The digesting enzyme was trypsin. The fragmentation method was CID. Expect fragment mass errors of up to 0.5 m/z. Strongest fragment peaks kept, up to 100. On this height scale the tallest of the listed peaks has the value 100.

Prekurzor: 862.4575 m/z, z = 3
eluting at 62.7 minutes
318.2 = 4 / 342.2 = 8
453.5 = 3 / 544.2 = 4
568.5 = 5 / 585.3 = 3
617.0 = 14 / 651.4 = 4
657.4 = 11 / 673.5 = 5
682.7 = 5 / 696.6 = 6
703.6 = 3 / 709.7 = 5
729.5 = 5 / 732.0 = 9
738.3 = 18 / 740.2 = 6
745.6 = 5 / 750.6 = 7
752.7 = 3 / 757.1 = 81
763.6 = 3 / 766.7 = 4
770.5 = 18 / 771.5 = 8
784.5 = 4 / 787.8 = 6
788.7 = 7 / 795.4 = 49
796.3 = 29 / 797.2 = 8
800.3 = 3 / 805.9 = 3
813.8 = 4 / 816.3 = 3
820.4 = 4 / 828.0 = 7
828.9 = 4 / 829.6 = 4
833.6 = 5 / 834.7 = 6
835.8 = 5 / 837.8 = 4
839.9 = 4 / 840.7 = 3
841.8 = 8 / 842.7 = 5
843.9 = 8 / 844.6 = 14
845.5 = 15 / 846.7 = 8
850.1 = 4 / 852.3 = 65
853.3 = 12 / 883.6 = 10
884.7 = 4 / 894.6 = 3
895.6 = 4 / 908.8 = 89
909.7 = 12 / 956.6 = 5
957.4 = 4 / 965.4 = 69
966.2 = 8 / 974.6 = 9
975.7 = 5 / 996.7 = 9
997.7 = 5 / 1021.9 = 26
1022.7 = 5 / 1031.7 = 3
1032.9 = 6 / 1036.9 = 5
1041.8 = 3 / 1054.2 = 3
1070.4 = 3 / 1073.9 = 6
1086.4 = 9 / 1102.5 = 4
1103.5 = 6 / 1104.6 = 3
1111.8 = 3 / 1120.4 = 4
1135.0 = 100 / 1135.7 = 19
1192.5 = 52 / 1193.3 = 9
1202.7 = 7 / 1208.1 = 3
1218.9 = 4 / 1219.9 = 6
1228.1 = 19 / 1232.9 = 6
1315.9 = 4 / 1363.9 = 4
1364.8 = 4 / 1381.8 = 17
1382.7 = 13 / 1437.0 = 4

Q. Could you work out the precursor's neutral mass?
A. 2584.351 Da, where the mass equals 3 times (m/z − 1.00728).

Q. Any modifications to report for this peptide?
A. Nope.

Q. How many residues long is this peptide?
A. The peptide is 23 residues long.

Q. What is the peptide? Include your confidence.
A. MADPELLILDEPVTGLDFIAREK, probability 0.99

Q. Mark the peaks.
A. 763.6 = y6; 673.5 = y12 2+; 738.3 = y13 2+; 852.3 = y15 2+; 908.8 = y16 2+; 965.4 = y17 2+; 1021.9 = y18 2+; 1086.4 = y19 2+; 1135.0 = y20 2+; 757.1 = y20 3+; 1192.5 = y21 2+; 1228.1 = y22 2+; 318.2 = b3; 657.4 = b6; 770.5 = b7; 883.6 = b8; 996.7 = b9; 1111.8 = b10; 1437.0 = b13; 974.6 = y8-NH3; 845.5 = b16-H2O 2+; 795.4 = y14 2+ or y21 3+; 771.5 = b7 iso1; 884.7 = b8 iso1; 975.7 = y8-NH3 iso1; 997.7 = b9 iso1

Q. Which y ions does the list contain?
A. y6, y12, y13, y15, y16, y17, y18, y19, y20, y21 and y22.

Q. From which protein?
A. Uncharacterized ABC transporter ATP-binding protein YlmA (ylmA, O31723), residues 157 to 179.

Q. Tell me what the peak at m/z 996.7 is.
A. For m/z 996.7, the assignment is b9: the first 9 residues (MADPELLIL), charge 1+.

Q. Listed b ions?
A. b3, b6, b7, b8, b9, b10 and b13.